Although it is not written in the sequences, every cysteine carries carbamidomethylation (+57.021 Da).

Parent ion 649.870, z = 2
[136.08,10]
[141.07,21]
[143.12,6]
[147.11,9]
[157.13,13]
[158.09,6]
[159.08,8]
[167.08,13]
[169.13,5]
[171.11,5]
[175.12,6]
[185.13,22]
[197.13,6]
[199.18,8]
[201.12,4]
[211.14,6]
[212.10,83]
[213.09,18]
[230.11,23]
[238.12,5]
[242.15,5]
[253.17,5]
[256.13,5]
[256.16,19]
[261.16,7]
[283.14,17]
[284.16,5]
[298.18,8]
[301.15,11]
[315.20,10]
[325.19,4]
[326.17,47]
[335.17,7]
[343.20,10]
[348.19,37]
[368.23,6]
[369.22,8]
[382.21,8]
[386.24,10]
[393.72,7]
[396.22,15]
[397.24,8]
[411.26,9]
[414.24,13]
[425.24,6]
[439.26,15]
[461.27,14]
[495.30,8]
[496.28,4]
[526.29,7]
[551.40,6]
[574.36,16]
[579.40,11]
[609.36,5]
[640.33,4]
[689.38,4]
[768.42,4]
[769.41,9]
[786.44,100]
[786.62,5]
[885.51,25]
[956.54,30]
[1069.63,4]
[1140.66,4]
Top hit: GTALAVPDLISNK - almost certain, 99%
Monoisotopic mass: 1297.7242 Da
Source protein: Extra-cytoplasmic Solute Receptor protein (bug, Q1LQ67)
Organism: Cupriavidus metallidurans
Order not shown by the fragments: G1-T2
Annotated peaks: {"141.07": "b2-H2O", "143.12": "int. AV-CO", "147.11": "y1", "157.13": "int. AL-CO", "159.08": "b2", "169.13": "int. VP-CO", "171.11": "int. AV", "185.13": "int. AL", "197.13": "int. VP", "201.12": "int. IS", "212.10": "b3-H2O", "213.09": "int. PD", "230.11": "b3", "256.16": "int. ALA", "261.16": "y2", "315.20": "a4", "325.19": "b4-H2O", "326.17": "int. PDL", "343.20": "b4", "348.19": "y3", "386.24": "a5", "393.72": "y7++", "396.22": "b5-H2O", "414.24": "b5", "425.24": "int. VPDL", "439.26": "int. PDLI", "461.27": "y4", "495.30": "b6-H2O", "526.29": "int. PDLIS", "574.36": "y5", "640.33": "int. PDLISN", "689.38": "y6", "768.42": "y7-H2O", "769.41": "y7-NH3", "786.44": "y7", "885.51": "y8", "956.54": "y9", "1069.63": "y10", "1140.66": "y11"}

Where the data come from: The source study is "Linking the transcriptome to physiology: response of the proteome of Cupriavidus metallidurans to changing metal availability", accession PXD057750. Sample origin: Cupriavidus metallidurans CH34. Recorded for this sample: medium: Tris-buffered mineral salt medium with sodium gluconate. Digestion of the proteins employed trypsin. Tandem mass spectra were obtained on Orbitrap Exploris 480 by means of HCD fragmentation.